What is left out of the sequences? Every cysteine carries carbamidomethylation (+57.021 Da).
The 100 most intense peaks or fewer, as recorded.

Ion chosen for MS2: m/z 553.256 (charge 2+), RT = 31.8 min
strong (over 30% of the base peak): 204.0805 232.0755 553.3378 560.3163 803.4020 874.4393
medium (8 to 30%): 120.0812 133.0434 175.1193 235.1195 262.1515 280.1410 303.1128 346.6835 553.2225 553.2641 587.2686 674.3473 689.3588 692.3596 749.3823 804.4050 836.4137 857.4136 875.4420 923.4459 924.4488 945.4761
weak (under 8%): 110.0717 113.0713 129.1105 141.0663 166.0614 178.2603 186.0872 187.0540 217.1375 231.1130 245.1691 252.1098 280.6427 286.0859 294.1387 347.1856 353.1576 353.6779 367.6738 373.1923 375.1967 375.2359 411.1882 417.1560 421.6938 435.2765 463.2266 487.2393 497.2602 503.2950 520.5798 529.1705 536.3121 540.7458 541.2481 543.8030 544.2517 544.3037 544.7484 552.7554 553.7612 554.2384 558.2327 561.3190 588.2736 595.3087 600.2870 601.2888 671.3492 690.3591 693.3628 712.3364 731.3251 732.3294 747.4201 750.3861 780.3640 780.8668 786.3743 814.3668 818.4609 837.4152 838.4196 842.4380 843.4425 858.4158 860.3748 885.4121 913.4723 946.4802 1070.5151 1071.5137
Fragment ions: y1 +R (175.1193); y2 +S (262.1515); y3 +L (375.2359); y4 +Q (503.2950); y5 +G (560.3163); y6 +E (689.3588); y7 +N (803.4020); y8 +A (874.4393); y9 +A (945.4761); b2 +CA (232.0755); b3 +A (303.1128); b4 +N (417.1560); y6-18 (671.3492); y7-17 (786.3743); y8-17 (857.4136); b5-17 (529.1705); a1 (133.0434); a2 (204.0805); precursor-18^2 (544.2517); precursor-17^2 (544.7484); internal AN (186.0872); y5 13C (561.3190); y6 13C (690.3591); y7 13C (804.4050); y8-17 13C (858.4158); y8 13C (875.4420); y9 13C (946.4802)
Sequence: CAANEGQLSR
Confidence in the match: 99%
Other candidates: -
Chemical formula: C42H72N16O17S
Explained intensity: 44%
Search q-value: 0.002
Protein match: Rhizobial iron transcriptional regulator protein (rirA, Q2KC87)
Species: Rhizobium etli
Precursor neutral mass: 1104.497 Da
Cleavage: one end was not made by the enzyme
Residues the ladder does not order: none

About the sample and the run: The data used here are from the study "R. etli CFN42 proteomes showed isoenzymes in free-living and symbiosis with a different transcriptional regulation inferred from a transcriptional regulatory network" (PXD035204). The sample analysed here came from Rhizobium etli CFN 42. Experimental condition: strain: CFN42; material: free-living cells; setting: free-living culture; time: 6 h growth; medium: minimal medium with ammonium chloride and succinate. Proteins were subjected to digestion with trypsin. Instrument: LTQ (fragmentation by HCD).